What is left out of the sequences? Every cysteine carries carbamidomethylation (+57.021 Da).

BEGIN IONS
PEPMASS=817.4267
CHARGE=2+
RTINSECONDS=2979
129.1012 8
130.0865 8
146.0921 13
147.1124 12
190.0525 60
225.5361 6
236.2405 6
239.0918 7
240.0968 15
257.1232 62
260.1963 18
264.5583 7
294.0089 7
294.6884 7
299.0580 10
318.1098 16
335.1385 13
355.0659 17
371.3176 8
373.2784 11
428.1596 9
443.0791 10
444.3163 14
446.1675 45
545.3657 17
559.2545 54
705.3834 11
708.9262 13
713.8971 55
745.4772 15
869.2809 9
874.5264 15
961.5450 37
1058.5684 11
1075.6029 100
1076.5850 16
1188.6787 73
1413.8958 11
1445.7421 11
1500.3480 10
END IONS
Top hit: [+42.0106]-M[+15.9949]QQLNSESLTALLK (confidence 99%)
Modified residues: acetylation on the N-terminus and oxidation on M1 | Monoisotopic mass: 1632.8393 Da | Mass error: -0.3 ppm | Intensity explained: 75% | Bonds covered: 12 of 13 | Protein's organism: Homo sapiens | Measured neutral mass: 1632.839 Da
Identified fragments: y(10) = 1075.60; y(11) = 1188.68; QQ internal = 257.12; b(1) = 190.05; y(13)-H2O^2+ = 713.90; b(4) = 559.25; b(3) = 446.17; y(9) = 961.55; y(2) = 260.20; y(5) = 545.37; b(2) = 318.11; y(7) = 745.48; y(8) = 874.53; y(4) = 444.32; y(1) = 147.11; y(10)-NH3 = 1058.57; y(3) = 373.28; b(3)-H2O = 428.16; y(1)-NH3 = 130.09; y(1)-H2O = 129.10

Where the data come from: The sample was prepared from Homo sapiens. How were the ions fragmented? By HCD.